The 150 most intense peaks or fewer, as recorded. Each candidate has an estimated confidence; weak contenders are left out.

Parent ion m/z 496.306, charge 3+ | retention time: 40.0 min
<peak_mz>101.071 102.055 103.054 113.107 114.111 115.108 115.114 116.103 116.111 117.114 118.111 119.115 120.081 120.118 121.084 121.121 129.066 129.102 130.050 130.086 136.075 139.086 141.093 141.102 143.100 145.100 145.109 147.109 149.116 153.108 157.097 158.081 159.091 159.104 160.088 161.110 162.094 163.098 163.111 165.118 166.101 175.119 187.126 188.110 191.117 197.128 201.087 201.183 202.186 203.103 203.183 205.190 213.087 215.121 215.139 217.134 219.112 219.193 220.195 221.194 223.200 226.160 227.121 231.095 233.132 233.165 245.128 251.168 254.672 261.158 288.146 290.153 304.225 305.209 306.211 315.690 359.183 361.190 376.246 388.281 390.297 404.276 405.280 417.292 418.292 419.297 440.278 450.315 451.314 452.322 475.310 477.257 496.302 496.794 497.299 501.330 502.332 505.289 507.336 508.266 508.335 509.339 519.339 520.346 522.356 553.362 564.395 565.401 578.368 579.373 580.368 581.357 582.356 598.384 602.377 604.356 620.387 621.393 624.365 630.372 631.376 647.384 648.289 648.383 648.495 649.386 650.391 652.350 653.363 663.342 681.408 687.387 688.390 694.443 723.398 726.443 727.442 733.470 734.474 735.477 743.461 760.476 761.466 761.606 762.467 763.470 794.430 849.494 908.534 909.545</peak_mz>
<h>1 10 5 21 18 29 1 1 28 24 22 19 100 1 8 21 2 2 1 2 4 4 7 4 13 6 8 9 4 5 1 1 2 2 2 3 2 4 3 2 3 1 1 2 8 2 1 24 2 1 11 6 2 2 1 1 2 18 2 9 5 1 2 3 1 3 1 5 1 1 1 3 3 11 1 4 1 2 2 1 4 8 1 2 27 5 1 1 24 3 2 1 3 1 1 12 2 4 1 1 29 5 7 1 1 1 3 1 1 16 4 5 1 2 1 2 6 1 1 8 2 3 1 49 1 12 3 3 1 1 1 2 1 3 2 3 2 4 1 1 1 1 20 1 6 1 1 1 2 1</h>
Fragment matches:
* 101.071 = int AG-CO
* 102.055 = Imm-E
* 113.107 = tag reporter
* 114.111 = tag reporter
* 115.108 = tag reporter
* 115.114 = tag reporter
* 116.103 = tag reporter
* 116.111 = tag reporter
* 117.114 = tag reporter
* 118.111 = tag reporter
* 119.115 = tag reporter
* 120.118 = tag reporter
* 121.121 = tag reporter
* 129.066 = int AG
* 191.117 = int FA-CO
* 203.103 = int TE-CO
* 213.087 = int TE-H2O
* 219.112 = int FA
* 226.160 = y1²⁺
* 231.095 = int TE
* 233.165 = int LF-CO
* 254.672 = y2²⁺
* 261.158 = int LF
* 305.209 = tag ion
* 306.211 = tag ion 13C
* 390.297 = a1
* 418.292 = b1
* 419.297 = b1 13C
* 451.314 = y1
* 452.322 = y1 13C
* 496.302 = prec³⁺
* 501.330 = b2-H2O
* 502.332 = b2-H2O 13C
* 508.335 = y2
* 509.339 = y2 13C
* 519.339 = b2
* 520.346 = b2 13C
* 579.373 = y3
* 620.387 = a3
* 621.393 = a3 13C
* 630.372 = b3-H2O
* 631.376 = b3-H2O 13C
* 648.383 = b3
* 649.386 = b3 13C
* 650.391 = b3 13C2
* 726.443 = y4
* 727.442 = y4 13C
* 733.470 = a4
* 734.474 = a4 13C
* 735.477 = a4 13C2
* 743.461 = b4-H2O
* 761.466 = b4
* 762.467 = b4 13C
* 763.470 = b4 13C2
* 908.534 = b5
* 909.545 = b5 13C
Peptide: [iTRAQ8plex]-LTELFAGK[iTRAQ8plex]
Confidence: 0.99
Calculated mass: 1485.9016 Da
Intensity explained: 56%
Bond coverage: 7 of 7
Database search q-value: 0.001
Taxon: Microcystis aeruginosa
Precursor neutral mass: 1485.896 Da

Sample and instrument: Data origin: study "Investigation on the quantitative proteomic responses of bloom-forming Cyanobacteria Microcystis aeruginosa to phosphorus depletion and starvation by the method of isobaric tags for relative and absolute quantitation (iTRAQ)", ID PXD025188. The biological material was derived from Microcystis aeruginosa. Cells ground in liquid nitrogen, TCA/acetone precipitation, SDT lysis, FASP trypsin digestion, 8-plex iTRAQ labelling, pooled, SCX fractionation into 15 fractions, C18 nanoLC-MS/MS (60 min) on Q Exactive, positive mode, top-10 HCD. The sample: strain: FACHB-905; material: cells; medium: BG-11 with varied phosphorus; time: 7 days; mixed conditions: phosphorus 5.4 mg/L (2 replicates), 0.054 mg/L (3 replicates), 0 mg/L (3 replicates); fraction: SCX fraction 7. Peptides were generated by digestion with trypsin. Fragmentation by HCD; spectra measured on Q Exactive HF.